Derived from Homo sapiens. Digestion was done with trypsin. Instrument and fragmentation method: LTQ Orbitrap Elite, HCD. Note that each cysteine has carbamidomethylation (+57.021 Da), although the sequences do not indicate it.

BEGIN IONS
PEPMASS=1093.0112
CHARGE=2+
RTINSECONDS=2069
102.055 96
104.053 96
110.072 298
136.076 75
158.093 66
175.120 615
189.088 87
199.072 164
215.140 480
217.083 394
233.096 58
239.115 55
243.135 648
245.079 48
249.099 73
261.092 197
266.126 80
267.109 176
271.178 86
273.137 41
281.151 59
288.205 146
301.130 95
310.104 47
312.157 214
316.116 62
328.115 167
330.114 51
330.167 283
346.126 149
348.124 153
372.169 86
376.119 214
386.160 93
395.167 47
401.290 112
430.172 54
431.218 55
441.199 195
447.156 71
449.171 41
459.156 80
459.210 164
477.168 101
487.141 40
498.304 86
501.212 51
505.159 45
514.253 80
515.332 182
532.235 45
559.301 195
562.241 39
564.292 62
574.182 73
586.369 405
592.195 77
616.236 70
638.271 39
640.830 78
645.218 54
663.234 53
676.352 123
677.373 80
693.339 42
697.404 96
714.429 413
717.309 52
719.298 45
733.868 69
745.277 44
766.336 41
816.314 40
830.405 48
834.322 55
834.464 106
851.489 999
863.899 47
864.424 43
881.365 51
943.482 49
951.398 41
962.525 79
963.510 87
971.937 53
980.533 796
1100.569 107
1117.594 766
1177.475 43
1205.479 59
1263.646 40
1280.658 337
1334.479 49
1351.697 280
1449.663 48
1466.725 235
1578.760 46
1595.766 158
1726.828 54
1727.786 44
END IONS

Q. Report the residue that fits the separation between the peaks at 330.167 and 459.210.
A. Taking the difference yields 129.043, in agreement with glutamate (E), residue mass 129.043.

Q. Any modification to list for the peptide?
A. No reportable modification.

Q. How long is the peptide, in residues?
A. The peptide has 18 residues.

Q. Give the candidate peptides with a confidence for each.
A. LESEMEDAYHEHQANLLR [very high]

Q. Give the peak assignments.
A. y1 +R = 175.12, y2 +L = 288.21, y3 +L = 401.29, y4 +N = 515.33, y5 +A = 586.37, y6 +Q = 714.43, y7 +H = 851.49, y8 +E = 980.53, y9 +H = 1117.59, y9 2+ = 559.30, y10 +Y = 1280.66, y10 2+ = 640.83, y11 +A = 1351.70, y11 2+ = 676.35, y12 +D = 1466.73, y12 2+ = 733.87, y13 +E = 1595.77, y14 2+ +M = 863.90, y16 2+ +SE = 971.94, b2 +LE = 243.14, b3 +S = 330.17, b4 +E = 459.21, b6 +ME = 719.30, b7 +D = 834.32, b10 +AYH = 1205.48, y1-NH3 = 158.09, y2-NH3 = 271.18, y4-NH3 = 498.30, y6-NH3 = 697.40, y7-NH3 = 834.46, y8-H2O = 962.53, y8-NH3 = 963.51, y9-NH3 = 1100.57, b3-H2O = 312.16, b4-H2O = 441.20, b7-H2O = 816.31, a2 = 215.14, a4 = 431.22, internal ES-CO = 189.09, internal ES-H2O = 199.07, internal ES = 217.08, internal EM-CO = 233.10, internal HE-CO = 239.12, internal ED = 245.08, internal HE-H2O = 249.10, internal EM = 261.09, internal HQ = 266.13, internal HE = 267.11, internal YH-CO = 273.14, internal YH = 301.13, internal EDA = 316.12, internal ESE-H2O = 328.12, internal SEM-H2O = 330.11, internal ESE = 346.13, internal SEM = 348.12, internal AYH = 372.17, internal MED = 376.12, internal EHQ = 395.17, internal YHE = 430.17, internal MEDA = 447.16, internal ESEM = 477.17, internal AYHE = 501.21, internal EMED = 505.16, E immonium = 102.06, M immonium = 104.05, H immonium = 110.07, Y immonium = 136.08

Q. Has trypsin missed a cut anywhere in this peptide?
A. None present.

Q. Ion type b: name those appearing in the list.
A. b2, b3, b4, b6, b7 and b10.